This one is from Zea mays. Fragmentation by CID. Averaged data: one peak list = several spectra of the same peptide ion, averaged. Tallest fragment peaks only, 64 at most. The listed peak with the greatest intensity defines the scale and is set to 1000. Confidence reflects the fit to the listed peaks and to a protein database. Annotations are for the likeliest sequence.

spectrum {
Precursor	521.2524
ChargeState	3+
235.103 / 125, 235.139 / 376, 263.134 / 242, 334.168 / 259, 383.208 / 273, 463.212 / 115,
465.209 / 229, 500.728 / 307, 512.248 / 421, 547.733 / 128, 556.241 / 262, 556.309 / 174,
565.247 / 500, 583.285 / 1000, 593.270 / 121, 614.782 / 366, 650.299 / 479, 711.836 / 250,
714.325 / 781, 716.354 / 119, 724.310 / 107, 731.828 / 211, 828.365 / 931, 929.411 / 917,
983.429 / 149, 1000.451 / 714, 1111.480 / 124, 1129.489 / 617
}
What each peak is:
m/z 235.103: int(YA)
m/z 235.139: a2
m/z 263.134: b2
m/z 334.168: b3
m/z 383.208: y3
m/z 463.212: int(YAVE)
m/z 465.209: y8(2+)
m/z 500.728: y9(2+)
m/z 512.248: y4
m/z 556.241: y10-H2O(2+)
m/z 565.247: y10(2+)
m/z 583.285: y5
m/z 614.782: y11(2+)
m/z 650.299: y12(2+)
m/z 714.325: y6
m/z 716.354: b7-H2O
m/z 731.828: y13(2+)
m/z 828.365: y7
m/z 929.411: y8
m/z 983.429: y9-NH3
m/z 1000.451: y9
m/z 1111.480: y10-H2O
m/z 1129.489: y10
Putative IDs:
1) VYAVEATNMAEHAR, 99%
Mods: none | Monoisotopic mass: 1560.7355 Da | Matched intensity: 92% | Order not fixed by the main ion series: H12-R14